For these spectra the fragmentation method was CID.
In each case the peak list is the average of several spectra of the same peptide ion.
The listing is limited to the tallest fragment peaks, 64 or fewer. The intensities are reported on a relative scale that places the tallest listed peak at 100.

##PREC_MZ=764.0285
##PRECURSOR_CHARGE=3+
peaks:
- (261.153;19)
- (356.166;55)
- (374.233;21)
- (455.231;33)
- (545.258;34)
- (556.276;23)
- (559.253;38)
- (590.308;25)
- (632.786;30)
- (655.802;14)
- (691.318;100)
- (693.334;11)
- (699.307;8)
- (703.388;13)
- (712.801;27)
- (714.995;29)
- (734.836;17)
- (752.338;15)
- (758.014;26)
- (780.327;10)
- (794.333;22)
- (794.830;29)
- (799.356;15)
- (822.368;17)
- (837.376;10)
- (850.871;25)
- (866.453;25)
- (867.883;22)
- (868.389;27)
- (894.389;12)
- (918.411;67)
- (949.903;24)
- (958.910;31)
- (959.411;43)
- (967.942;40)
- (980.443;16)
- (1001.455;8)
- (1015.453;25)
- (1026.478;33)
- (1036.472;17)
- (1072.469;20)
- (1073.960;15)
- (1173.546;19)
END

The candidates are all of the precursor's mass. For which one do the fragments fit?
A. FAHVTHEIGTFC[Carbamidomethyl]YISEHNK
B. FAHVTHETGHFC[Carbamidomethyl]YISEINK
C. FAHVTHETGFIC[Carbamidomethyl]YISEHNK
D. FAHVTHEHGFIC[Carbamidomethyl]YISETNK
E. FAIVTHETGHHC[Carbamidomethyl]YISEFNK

FAHVTHETGHFC[Carbamidomethyl]YISEINK, choice B. Matched b and y ions by option: 14 for A, 29 for B, 16 for C, 15 for D and 4 for E.

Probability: 99%
Interpreted peaks:
261.153: y2
356.166: b3
374.233: y3
455.231: b4
556.276: b5
559.253: b10 2+
590.308: y5
632.786: b11 2+
655.802: y10 2+
691.318: y17 3+
693.334: b6
703.388: y6
712.801: b12 2+
714.995: y18 3+
734.836: y12 2+
758.014: prec-H2O 3+
794.333: b13 2+
794.830: b13 2+ isotope
799.356: y13 2+
822.368: b7
850.871: b14 2+
866.453: y7
867.883: y14 2+
868.389: y14 2+ isotope
894.389: b15 2+
918.411: y15 2+
949.903: b16-H2O 2+
958.910: b16 2+
959.411: b16 2+ isotope
967.942: y16 2+
980.443: b9
1015.453: b17 2+
1026.478: y8
1036.472: y17 2+
1072.469: b18 2+
1173.546: y9